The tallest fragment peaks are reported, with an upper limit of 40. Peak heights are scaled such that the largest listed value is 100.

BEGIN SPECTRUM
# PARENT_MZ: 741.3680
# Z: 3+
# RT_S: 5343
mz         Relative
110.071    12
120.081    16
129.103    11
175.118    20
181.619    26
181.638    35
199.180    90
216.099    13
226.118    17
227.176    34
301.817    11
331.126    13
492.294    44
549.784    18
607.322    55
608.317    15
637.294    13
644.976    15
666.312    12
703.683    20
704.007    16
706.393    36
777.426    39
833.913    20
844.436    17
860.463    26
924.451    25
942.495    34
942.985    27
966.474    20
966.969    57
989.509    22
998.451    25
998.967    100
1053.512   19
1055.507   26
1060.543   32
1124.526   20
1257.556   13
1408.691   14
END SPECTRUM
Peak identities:
y1 +R: 175.118
y4 +AVF: 492.294
y5 +D: 607.322
y6 +V: 706.393
y7 +A: 777.426
y8 +M(+15.99): 924.451
y9 +E: 1053.512
y10 +A: 1124.526
y12 +HF: 1408.691
y17^2: 998.451
b2 +IL: 227.176
b9^2: 549.784
y8-64: 860.463
y9-64: 989.509
y10-64: 1060.543
a2: 199.180
int. SQ: 216.099
int. SQD: 331.126
immonium H: 110.071
immonium F: 120.081
Top candidate: ILSQDKEHFAEM(+15.99)AVDAVFR (0.99)
Mods: oxidation on M12
Formula: C98H152N26O31S
Calculated mass: 2221.0838 Da
Mass error: -0.7 ppm
Cleavages seen: 10 of 18
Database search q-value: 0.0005
Protein match: T-complex protein 1 subunit beta (CCT2, Q940P8)
Position in protein: 166-184
Protein's organism: Arabidopsis thaliana
Residues whose order the peaks leave open: S3-E7, H8-F9, A16-F18

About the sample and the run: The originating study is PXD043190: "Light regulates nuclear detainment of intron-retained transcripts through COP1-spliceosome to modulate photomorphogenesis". The sample material stems from Arabidopsis thaliana. Sample details: genotype: DCS3 overexpression (HA tag); treatment: immunoprecipitation bait DCS3 (HA tag). The protein sample was treated with trypsin for digestion. Acquisition: HCD on Orbitrap Fusion.